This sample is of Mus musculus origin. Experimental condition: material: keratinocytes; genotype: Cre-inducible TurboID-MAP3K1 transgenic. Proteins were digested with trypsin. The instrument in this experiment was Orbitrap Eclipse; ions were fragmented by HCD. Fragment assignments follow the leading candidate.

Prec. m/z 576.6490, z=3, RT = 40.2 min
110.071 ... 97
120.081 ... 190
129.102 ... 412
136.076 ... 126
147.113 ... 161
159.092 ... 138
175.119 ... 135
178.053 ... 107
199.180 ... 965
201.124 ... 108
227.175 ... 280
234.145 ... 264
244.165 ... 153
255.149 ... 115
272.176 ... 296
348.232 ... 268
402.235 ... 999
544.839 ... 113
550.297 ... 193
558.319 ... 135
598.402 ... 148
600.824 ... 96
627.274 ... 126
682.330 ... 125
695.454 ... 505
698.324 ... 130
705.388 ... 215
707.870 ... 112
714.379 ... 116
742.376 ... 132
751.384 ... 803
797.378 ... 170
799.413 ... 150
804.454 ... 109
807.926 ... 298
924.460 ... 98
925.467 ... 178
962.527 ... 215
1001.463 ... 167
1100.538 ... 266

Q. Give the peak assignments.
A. {"147.113": "y1", "234.145": "y2", "402.235": "y4", "558.319": "y6", "705.388": "y7", "804.454": "y8", "962.527": "y10", "550.297": "y11++", "600.824": "y12++", "707.870": "y14++", "751.384": "y15++", "807.926": "y16++", "227.175": "b2", "129.102": "y1-H2O", "742.376": "y15-H2O++", "799.413": "y16-NH3++", "199.180": "a2", "201.124": "internal LS", "110.071": "imm. H", "120.081": "imm. F"}

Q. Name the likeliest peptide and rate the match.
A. ILSDVTHSAVFGVPASK, probability 99%

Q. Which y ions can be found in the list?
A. y1, y2, y4, y6, y7, y8, y10, y11, y12, y14, y15 and y16.